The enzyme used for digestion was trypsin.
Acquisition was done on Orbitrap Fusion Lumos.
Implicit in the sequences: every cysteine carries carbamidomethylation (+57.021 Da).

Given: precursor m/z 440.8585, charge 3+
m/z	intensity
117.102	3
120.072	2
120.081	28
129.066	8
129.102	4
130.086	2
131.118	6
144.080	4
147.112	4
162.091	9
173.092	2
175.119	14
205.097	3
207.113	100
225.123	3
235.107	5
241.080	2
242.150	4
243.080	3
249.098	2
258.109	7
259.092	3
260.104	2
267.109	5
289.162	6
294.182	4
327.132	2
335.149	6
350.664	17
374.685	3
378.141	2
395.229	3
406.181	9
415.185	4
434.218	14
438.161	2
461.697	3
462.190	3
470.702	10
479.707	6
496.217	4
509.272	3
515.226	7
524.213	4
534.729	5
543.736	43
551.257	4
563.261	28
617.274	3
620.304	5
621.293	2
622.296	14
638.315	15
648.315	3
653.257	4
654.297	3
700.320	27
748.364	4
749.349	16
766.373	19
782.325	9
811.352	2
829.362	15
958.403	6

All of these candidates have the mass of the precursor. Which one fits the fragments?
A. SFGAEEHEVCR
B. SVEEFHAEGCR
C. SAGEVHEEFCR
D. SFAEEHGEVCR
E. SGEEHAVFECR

Chosen: A (SFGAEEHEVCR). Count of matched b and y ions: 14 for A, 3 for B, 3 for C, 7 for D and 3 for E.

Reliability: 0.99
Annotation:
m/z 120.08: immonium F
m/z 129.07: GA internal
m/z 175.12: y1
m/z 205.10: FG internal
m/z 207.11: a2
m/z 235.11: b2
m/z 241.08: EE-H2O internal
m/z 249.10: EH-H2O internal
m/z 258.11: GAE internal
m/z 259.09: EE internal
m/z 267.11: EH internal
m/z 335.15: y2
m/z 350.66: y5++
m/z 406.18: y6-H2O++
m/z 415.19: y6++
m/z 434.22: y3
m/z 470.70: y7-H2O++
m/z 479.71: y7++
m/z 515.23: y8++
m/z 534.73: y9-H2O++
m/z 543.74: y9++
m/z 563.26: y4
m/z 617.27: y10++
m/z 700.32: y5
m/z 811.35: y6-H2O
m/z 829.36: y6
m/z 958.40: y7
Looks chimeric with: IQENTFK (2+), giving y1 147.11, b2 242.15, y2 294.18, y3 395.23, y4 509.27, y5 638.32, y6 766.37